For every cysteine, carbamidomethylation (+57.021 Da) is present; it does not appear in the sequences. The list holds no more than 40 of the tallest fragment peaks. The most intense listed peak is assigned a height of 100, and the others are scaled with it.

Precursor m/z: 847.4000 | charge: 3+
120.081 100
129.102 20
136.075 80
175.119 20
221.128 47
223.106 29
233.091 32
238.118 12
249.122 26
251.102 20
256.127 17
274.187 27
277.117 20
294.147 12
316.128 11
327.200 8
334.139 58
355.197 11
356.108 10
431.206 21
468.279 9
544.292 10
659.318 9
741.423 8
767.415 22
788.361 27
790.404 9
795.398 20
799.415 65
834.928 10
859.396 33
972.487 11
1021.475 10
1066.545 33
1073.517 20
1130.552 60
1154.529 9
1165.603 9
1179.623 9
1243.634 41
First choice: YSTFEEDAPGTVIGTLAEDLHM[+15.9949]K
P(correct): 99%
Other candidates: nothing close
Chemical formula: C111H170N26O40S | Precursor mass error: -0.3 ppm | Bond coverage: 13 of 22 | From protein: Protocadherin-8 (PCDH8, O95206) | Protein positions: 34-56 | Species: Homo sapiens | Neutral mass: 2539.178 Da
Assignments:
120.081 100 imm(F)
129.102 20 y(1)-H2O
136.075 80 imm(Y)
175.119 20 ?
221.128 47 int TF-CO
223.106 29 a(2)
233.091 32 b(2)-H2O
238.118 12 int PGT-H2O
249.122 26 int TF
251.102 20 b(2)
256.127 17 int PGT
274.187 27 ?
277.117 20 y(2)-NH3
294.147 12 y(2)
316.128 11 ?
327.200 8 ?
334.139 58 b(3)-H2O
355.197 11 int PGTV
356.108 10 ?
431.206 21 y(3)
468.279 9 int PGTVI
544.292 10 y(4)
659.318 9 y(5)
741.423 8 ?
767.415 22 y(15)-CH4SO^2+
788.361 27 y(6)
790.404 9 y(15)-H2O^2+
795.398 20 y(7)-CH4SO
799.415 65 y(15)^2+
834.928 10 y(16)^2+
859.396 33 y(7)
972.487 11 y(8)
1021.475 10 ?
1066.545 33 y(10)-CH4SO
1073.517 20 y(9)
1130.552 60 y(10)
1154.529 9 ?
1165.603 9 ?
1179.623 9 ?
1243.634 41 y(11)

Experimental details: The sample comes from Homo sapiens. Urine ultrafiltration separating proteins (retentate, digested) from endogenous peptides (filtrate); each fractionated into pooled fractions (3-5, 6, 7-9); LC-MS/MS on Q Exactive, duplicate injections. Conditions of this sample: material: urine; clinical group: healthy; extract: protein fraction (ultrafiltration retentate, digested); fraction: fraction 6; method: LC-MS/MS, Q Exactive. Precursor fragmentation: HCD.